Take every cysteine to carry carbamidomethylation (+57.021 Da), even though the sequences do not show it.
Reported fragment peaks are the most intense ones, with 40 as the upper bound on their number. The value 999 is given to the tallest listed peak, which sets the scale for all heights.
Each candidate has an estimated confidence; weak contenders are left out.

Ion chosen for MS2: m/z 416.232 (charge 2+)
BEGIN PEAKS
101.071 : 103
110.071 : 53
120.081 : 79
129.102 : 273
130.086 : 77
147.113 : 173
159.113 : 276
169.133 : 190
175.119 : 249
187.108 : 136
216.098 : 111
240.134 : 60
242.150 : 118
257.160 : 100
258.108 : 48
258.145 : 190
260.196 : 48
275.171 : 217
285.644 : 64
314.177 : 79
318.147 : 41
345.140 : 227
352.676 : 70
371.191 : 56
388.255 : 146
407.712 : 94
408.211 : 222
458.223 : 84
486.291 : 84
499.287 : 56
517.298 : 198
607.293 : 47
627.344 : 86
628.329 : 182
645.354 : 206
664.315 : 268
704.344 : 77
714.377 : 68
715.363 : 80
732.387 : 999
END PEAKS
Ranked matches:
1) VSQEIQK | confident, 99%
Mods: none | Monoisotopic mass: 830.4498 Da | Intensity explained: 72% | Cleavages seen: 6 of 6 | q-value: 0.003 | Source protein: Coiled-coil domain-containing protein 91 (CCDC91, Q7Z6B0) | Location: 351-357 | Measured neutral mass: 830.449 Da | Order taken from the database: none
Peak identities:
BEGIN PEAKS
101.071 : 103 "Imm-Q"
110.071 : 53 "n/a"
120.081 : 79 "n/a"
129.102 : 273 "y1-H2O"
130.086 : 77 "y1-NH3"
147.113 : 173 "y1"
159.113 : 276 "a2"
169.133 : 190 "n/a"
175.119 : 249 "n/a"
187.108 : 136 "b2"
216.098 : 111 "SQ internal"
240.134 : 60 "n/a"
242.150 : 118 "IQ internal"
257.160 : 100 "y2-H2O"
258.108 : 48 "QE internal"
258.145 : 190 "y2-NH3"
260.196 : 48 "n/a"
275.171 : 217 "y2"
285.644 : 64 "n/a"
314.177 : 79 "y5-H2O²⁺"
318.147 : 41 "n/a"
345.140 : 227 "SQE internal"
352.676 : 70 "n/a"
371.191 : 56 "QEI internal"
388.255 : 146 "y3"
407.712 : 94 "n/a"
408.211 : 222 "n/a"
458.223 : 84 "SQEI internal"
486.291 : 84 "n/a"
499.287 : 56 "y4-H2O"
517.298 : 198 "y4"
607.293 : 47 "n/a"
627.344 : 86 "y5-H2O"
628.329 : 182 "y5-NH3"
645.354 : 206 "y5"
664.315 : 268 "n/a"
704.344 : 77 "n/a"
714.377 : 68 "y6-H2O"
715.363 : 80 "y6-NH3"
732.387 : 999 "y6"
END PEAKS

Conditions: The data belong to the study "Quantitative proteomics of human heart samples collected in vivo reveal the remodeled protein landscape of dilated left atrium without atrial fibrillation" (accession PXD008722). Biological source: Homo sapiens. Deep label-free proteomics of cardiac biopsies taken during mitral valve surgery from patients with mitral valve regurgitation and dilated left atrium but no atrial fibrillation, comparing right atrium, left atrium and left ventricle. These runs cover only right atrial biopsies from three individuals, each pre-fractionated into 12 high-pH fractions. Sample details: material: right atrium biopsy; clinical group: mitral valve regurgitation; fraction: 6. Digestion: trypsin. Fragmentation: HCD; instrument: Q Exactive.